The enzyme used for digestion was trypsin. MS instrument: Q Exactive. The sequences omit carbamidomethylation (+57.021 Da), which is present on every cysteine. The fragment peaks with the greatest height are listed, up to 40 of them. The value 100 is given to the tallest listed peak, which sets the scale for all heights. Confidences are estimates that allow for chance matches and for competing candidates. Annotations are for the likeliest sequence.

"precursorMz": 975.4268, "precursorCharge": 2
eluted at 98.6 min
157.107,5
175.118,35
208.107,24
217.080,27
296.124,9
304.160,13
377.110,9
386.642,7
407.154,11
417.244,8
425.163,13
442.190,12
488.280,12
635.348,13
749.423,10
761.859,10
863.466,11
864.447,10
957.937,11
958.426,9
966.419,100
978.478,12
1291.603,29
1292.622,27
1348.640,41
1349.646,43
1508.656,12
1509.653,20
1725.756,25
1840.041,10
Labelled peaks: 157.11: y1-H2O | 175.12: y1 | 208.11: b2-H2O | 217.08: int(SE) | 296.12: b3-NH3 | 304.16: y2 | 377.11: int(SEC) | 417.24: y3 | 425.16: b4-NH3 | 442.19: b4 | 488.28: y4 | 635.35: y5 | 863.47: y7 | 966.42: parent-H2O++ | 978.48: y8 | 1291.60: y11 | 1348.64: y12 | 1349.65: y12 iso1 | 1508.66: y13 | 1509.65: y13 iso1
Peptide call: QPSECGPSEDDIFAIER
Estimated probability: 99%
Calculated mass: 1948.8473 Da; Mass error: -4.2 ppm; Matched intensity: 77%; Bonds covered: 10 of 16; Measured neutral mass: 1948.839 Da